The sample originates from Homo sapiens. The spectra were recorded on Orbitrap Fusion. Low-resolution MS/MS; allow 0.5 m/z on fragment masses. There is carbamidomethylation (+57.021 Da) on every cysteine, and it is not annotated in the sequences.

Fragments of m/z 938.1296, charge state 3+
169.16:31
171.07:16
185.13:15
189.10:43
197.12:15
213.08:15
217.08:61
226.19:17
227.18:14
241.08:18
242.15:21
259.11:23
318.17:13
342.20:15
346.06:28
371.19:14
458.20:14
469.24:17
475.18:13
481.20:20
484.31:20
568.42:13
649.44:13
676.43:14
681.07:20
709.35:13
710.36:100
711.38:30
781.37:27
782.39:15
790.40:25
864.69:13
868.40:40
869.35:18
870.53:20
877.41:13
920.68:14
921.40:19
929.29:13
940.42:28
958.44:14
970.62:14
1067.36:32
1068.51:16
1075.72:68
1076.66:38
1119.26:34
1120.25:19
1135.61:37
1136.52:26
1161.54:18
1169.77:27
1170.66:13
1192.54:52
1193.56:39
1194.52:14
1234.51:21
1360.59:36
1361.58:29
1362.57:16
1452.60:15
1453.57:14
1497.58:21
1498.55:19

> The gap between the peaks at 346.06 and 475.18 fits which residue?
The peaks are 129.12 apart, matching glutamate (E) with residue mass 129.04.

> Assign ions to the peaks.
242.15,y2 +SK(+8)
371.19,y3 +E
484.31,y4 +L
710.36,y6 +PE
781.37,y7 +A
868.40,y8 +S
1135.61,y11 +PVA
568.42,y11^2
1192.54,y12 +G
1360.59,y14 +PA
681.07,y14^2
870.53,y17^2 +HQN
970.62,y19^2 +VT
1075.72,y21^2 +PL
1119.26,y22^2 +S
1169.77,y23^2 +T
1234.51,y24^2 +E
217.08,b2 +SE
346.06,b3 +E
475.18,b4 +E
1452.60,b13
189.10,a2
318.17,a3
921.40,y9-H2O or y18^2
711.38,y6 M+1
782.39,y7 M+1
869.35,y8 M+1
1136.52,y11 M+1
1193.56,y12 M+1
1361.58,y14 M+1
1453.57,b13 M+1

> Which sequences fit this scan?
SEEETSPLVTHQNPAGPVASAPELESK(+8) [0.99]

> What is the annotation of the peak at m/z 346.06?
m/z 346.06 is assigned as b3, that is, the first 3 residues (SEE), charge 1+.

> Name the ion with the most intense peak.
m/z 710.36 is due to y6, that is, the last 6 residues (PELESK), charge 1+.